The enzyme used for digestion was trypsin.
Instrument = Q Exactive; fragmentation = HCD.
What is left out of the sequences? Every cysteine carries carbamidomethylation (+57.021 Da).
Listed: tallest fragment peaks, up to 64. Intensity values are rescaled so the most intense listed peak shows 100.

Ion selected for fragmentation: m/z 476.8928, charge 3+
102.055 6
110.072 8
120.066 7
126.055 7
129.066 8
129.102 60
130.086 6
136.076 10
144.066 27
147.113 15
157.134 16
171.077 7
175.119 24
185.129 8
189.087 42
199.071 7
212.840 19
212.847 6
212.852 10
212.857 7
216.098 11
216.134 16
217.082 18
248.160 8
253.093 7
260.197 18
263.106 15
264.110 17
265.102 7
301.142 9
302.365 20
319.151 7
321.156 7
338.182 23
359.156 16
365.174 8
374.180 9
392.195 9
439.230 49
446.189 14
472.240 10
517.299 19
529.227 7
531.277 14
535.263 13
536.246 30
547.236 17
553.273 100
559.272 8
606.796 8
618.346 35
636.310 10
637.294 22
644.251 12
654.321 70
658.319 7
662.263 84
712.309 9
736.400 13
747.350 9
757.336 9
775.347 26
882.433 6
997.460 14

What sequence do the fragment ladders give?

Precursor m/z 476.8928, charge 3+, neutral mass 1427.657 Da.

y series read C-terminus first; origin at water plus a proton (19.018):
y1 175.119: +156.101 = R
y2 338.182: +163.063 = Y
y3 439.230: +101.048 = T
y4 553.273: +114.043 = N
y5 654.321: +101.048 = T
y7 882.433: +228.112 = a mass that would fit D + L/I, or E + V, or M + P
y8 997.460: +115.027 = D
Intact peptide (MH+) less the final y ion: 431.20 = a gap of unknown composition

From the N-terminus, the b series, with one proton (1.007) as its origin:
b2 217.082: +216.075 = a mass that would fit D + T, or E + S
b? 547.236: +330.154 = a gap of unknown composition
b? 662.263: +115.027 = D
b? 775.347: +113.084 = L/I

Given the precursor mass, the b ion at 217.082 and the y ion at 997.460 break bonds that are 215.13 apart: a mass that would fit K + S

These steps get as far as <216.075><215.13>DDLTNTYR, leaving the gaps open. Each L may be isoleucine.

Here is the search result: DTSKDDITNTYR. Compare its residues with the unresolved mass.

216.075: DT, 216.075 by calculation
215.13: SK, 215.127 by calculation
Peptide mass: 1427.653 Da (calculated).

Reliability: 99%
Peaks accounted for: [(136.076, "immonium Y"), (175.119, "y1+"), (189.087, "a2+"), (199.071, "b2-H2O+"), (216.098, "int TN"), (216.134, "int SK"), (217.082, "b2+"), (319.151, "y5-NH3++"), (321.156, "y2-NH3+"), (338.182, "y2+"), (359.156, "int KDD"), (439.230, "y3+"), (446.189, "int SKDD"), (472.240, "int KDDI"), (529.227, "b5-H2O+"), (535.263, "y4-H2O+"), (536.246, "y4-NH3+"), (547.236, "b5+"), (553.273, "y4+"), (606.796, "y10++"), (636.310, "y5-H2O+"), (637.294, "y5-NH3+"), (644.251, "b6-H2O+"), (654.321, "y5+"), (662.263, "b6+"), (747.350, "a7+"), (757.336, "b7-H2O+"), (775.347, "b7+"), (882.433, "y7+"), (997.460, "y8+")]